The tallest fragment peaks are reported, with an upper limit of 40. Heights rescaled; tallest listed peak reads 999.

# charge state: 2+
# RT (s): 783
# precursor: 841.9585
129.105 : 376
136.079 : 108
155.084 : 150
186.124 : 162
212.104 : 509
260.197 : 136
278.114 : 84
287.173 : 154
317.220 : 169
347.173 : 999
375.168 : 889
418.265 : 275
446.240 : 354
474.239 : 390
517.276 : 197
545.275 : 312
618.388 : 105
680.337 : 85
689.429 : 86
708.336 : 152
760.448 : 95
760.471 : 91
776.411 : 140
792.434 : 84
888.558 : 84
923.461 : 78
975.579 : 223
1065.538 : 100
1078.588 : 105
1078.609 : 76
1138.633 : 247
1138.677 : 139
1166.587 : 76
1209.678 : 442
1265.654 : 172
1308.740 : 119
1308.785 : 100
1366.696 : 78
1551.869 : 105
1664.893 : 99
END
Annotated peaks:
155.084  b2
186.124  GK internal
212.104  b3
260.197  y2
278.114  GGY internal
287.173  SKA internal
317.220  y3
347.173  a4
375.168  b4
418.265  y4
446.240  a5
474.239  b5
517.276  a6
545.275  b6
618.388  y6
680.337  a7
689.429  y7
708.336  b7
760.448  y8
776.411  b16^2
888.558  y9
923.461  b9
975.579  y10
1065.538  b11
1138.633  y11
1166.587  b12
1209.678  y12
1265.654  b13
1308.740  y13
1366.696  b14
Candidate peptides:
  PGGYVAYSKAATVTGKL (99%)
Monoisotopic mass: 1681.9039 Da; Explained intensity: 85%; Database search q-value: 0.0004; Protein: Transferrin receptor protein 1 (TFRC, P02786); Species: Homo sapiens; Order taken from the database: P1-G2

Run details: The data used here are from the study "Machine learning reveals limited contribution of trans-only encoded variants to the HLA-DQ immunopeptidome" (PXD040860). The sample analysed here came from Homo sapiens. Recorded for this sample: run type: fraction series; strain: IHW09090; material: HLA-homozygous B lymphoblastoid cells; medium: RPMI with 15% fetal bovine serum and sodium pyruvate; extract: HLA-DQ-bound peptides (SPVL3 antibody affinity eluate); fraction: RP-HPLC fraction 20. Digestion protocol: none (no protease). Instrument | TripleTOF 5600.